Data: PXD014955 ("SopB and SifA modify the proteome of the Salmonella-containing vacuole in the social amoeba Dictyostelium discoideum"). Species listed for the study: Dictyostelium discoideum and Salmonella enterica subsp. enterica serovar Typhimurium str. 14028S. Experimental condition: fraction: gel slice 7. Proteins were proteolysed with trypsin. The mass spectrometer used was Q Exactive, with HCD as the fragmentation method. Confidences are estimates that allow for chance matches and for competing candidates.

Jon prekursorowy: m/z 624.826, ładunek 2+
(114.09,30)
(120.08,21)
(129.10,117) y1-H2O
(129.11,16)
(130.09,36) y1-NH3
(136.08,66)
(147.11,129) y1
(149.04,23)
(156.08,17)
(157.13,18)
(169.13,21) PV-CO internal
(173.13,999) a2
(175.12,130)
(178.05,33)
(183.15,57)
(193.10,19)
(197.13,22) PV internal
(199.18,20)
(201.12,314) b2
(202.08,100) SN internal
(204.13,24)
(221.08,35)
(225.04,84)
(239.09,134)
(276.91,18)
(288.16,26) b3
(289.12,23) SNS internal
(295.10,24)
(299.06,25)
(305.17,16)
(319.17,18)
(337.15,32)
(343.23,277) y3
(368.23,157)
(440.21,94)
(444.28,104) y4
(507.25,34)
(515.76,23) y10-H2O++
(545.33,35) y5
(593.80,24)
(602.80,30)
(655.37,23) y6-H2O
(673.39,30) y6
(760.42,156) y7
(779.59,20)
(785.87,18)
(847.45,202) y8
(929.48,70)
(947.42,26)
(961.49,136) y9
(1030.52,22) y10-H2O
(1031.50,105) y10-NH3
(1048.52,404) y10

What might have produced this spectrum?
SLSNSSQTTPVK 99%

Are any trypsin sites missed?
No, none.